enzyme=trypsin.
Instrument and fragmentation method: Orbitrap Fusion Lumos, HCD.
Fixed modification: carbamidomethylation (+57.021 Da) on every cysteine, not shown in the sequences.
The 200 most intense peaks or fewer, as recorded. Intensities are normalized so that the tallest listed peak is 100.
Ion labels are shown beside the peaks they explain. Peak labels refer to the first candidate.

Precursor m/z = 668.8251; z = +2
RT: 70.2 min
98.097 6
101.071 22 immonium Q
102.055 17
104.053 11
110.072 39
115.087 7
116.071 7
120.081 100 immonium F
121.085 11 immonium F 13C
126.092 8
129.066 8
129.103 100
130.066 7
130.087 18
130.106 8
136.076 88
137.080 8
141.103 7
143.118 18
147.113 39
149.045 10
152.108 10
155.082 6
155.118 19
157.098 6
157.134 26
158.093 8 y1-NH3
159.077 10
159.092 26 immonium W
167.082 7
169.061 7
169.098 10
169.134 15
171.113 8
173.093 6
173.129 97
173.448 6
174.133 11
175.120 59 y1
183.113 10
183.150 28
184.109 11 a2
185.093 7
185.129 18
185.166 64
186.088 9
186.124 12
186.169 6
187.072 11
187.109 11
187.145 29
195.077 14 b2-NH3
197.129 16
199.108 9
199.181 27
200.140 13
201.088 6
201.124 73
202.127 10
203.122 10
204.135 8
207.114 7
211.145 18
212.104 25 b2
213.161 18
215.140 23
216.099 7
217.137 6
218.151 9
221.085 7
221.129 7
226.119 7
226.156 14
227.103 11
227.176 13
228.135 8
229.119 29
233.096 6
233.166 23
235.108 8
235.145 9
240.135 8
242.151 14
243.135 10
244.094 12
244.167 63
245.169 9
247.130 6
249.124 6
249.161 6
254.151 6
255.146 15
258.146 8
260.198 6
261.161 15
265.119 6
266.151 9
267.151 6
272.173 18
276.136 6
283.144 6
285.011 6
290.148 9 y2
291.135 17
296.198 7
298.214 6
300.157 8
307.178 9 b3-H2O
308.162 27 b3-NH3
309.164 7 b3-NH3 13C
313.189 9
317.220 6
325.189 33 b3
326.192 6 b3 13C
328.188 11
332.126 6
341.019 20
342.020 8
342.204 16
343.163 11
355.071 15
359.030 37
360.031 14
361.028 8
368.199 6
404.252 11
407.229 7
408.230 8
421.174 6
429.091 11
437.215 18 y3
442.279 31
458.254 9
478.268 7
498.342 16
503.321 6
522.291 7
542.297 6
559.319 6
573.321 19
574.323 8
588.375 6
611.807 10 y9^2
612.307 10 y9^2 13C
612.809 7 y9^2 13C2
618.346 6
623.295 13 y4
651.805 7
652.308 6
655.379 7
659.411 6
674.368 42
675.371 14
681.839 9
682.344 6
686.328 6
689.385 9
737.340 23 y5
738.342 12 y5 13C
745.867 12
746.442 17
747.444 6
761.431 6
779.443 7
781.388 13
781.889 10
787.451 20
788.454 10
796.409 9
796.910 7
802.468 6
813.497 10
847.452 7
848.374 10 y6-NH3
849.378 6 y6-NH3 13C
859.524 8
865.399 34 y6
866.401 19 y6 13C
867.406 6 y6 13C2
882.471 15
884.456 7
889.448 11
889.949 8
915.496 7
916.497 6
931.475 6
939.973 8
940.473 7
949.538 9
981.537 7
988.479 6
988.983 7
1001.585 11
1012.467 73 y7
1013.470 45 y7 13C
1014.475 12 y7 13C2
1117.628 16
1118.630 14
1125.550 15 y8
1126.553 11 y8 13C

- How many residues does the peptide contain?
  Residue count: 10.

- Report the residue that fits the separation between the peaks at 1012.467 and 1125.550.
  Gap 113.083: leucine or isoleucine (L/I), residue mass 113.084.

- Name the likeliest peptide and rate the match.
  NPLFQNWFDR
Chance of being right: 0.99

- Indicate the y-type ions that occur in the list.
  y1, y2, y3, y4, y5, y6, y7, y8 and y9.

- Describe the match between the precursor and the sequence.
  The theoretical m/z is 668.8253, which gives an error of -0.3 ppm.